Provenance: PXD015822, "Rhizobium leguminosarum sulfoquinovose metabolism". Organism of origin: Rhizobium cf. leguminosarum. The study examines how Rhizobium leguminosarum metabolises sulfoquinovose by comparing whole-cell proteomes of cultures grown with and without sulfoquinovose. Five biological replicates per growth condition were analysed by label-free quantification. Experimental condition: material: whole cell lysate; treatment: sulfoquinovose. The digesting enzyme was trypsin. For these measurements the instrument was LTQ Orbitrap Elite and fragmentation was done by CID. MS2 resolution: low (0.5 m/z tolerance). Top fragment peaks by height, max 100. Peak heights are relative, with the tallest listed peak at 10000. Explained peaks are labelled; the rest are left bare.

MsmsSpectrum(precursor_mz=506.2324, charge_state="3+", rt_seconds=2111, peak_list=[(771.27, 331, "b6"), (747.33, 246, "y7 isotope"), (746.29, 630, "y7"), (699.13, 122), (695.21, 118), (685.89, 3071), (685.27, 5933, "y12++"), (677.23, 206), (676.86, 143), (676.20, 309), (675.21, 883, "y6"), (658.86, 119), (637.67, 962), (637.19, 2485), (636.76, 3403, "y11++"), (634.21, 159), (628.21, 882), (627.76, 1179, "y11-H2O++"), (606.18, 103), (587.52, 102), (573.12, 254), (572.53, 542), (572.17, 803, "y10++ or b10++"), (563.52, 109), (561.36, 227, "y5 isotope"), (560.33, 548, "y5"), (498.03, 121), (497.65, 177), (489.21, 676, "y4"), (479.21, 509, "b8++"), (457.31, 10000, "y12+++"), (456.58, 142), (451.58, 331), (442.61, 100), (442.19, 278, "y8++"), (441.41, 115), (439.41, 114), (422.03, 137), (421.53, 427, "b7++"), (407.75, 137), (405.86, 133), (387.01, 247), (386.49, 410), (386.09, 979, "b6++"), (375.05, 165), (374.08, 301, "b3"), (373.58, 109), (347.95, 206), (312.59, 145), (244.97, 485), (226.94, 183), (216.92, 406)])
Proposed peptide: FPEMEHADANSIR (firm, 99%)
Modifications: none
Elemental formula: C64H97N19O22S
Monoisotopic mass: 1515.6776 Da
Precursor mass error: -1.5 ppm
Bonds covered: 8 of 12
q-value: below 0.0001
Measured neutral mass: 1515.675 Da
Stretches of unproven order: M4-E5, N10-R13